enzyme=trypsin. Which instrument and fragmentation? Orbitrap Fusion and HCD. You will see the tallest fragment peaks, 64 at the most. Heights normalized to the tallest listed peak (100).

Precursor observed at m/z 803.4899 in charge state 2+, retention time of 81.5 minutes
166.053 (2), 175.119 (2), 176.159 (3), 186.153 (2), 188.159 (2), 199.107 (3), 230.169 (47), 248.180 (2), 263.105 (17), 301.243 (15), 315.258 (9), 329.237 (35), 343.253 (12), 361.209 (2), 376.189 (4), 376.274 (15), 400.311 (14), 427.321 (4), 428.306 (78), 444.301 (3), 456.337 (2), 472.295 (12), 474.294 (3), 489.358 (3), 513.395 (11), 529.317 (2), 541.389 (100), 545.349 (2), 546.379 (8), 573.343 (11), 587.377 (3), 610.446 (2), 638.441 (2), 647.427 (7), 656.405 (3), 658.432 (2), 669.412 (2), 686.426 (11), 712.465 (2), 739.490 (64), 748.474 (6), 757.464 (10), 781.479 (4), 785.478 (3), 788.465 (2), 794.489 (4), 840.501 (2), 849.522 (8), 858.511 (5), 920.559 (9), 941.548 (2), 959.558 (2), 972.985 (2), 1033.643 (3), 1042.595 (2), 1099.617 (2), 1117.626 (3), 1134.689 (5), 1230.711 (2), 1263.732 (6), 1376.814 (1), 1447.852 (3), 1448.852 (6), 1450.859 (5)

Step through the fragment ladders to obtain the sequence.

The precursor at m/z 803.4899 with charge 2+ has a neutral mass of 1604.965 Da.

y ladder, starting at 19.018 for water plus a proton, read from the C-terminus:
y1 376.274: +357.256 = K(+229.16)
y2 489.358: +113.084 = L/I
y3 546.379: +57.021 = G
y4 647.427: +101.048 = T
y5 748.474: +101.047 = T
y6 849.522: +101.048 = T
y7 920.559: +71.037 = A
y8 1033.643: +113.084 = L/I
y9 1134.689: +101.046 = T
y10 1263.732: +129.043 = E
Between the last y ion and the whole peptide (MH+): 342.24 = L/I with the terminal +229.16

b ions read from the N-terminal end; the starting point is a proton (1.007):
b1 343.253: +342.246 = L/I with the terminal +229.16
b2 472.295: +129.042 = E
b3 573.343: +101.048 = T
b4 686.426: +113.083 = L/I
b5 757.464: +71.038 = A
b6 858.511: +101.047 = T
b7 959.558: +101.047 = T
b9 1117.626: +158.068 = possibly A + S, or G + T
b10 1230.711: +113.085 = L/I
Mass difference, last b ion to MH+ minus H2O: 357.25 = K(+229.16)

For the matched peptide, [+229.1629]-IETLATTTGLK[+229.1629], the calculated mass is 1604.975 Da. These steps cannot tell L from I.

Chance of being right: 99%
Peak labels:
| m/z | ion |
|---|---|
| 230.169 | tag ion |
| 376.274 | y1+ |
| 472.295 | b2+ |
| 343.253 | b1+ |
| 573.343 | b3+ |
| 686.426 | b4+ |
| 757.464 | b5+ |
| 315.258 | a1+ |
| 920.559 | y7+ |
| 546.379 | y3+ |
| 849.522 | y6+ |
| 647.427 | y4+ |
| 748.474 | y5+ |
| 1263.732 | y10+ |
| 858.511 | b6+ |
| 1134.689 | y9+ |
| 794.489 | precursor-H2O++ |
| 1033.643 | y8+ |
| 444.301 | a2+ |
| 489.358 | y2+ |
| 1117.626 | b9+ |
| 545.349 | a3+ |
| 658.432 | a4+ |
| 941.548 | b7-H2O+ |
| 1230.711 | b10+ |
| 959.558 | b7+ |
| 840.501 | b6-H2O+ |
| 1099.617 | b9-H2O+ |
| 1042.595 | b8-H2O+ |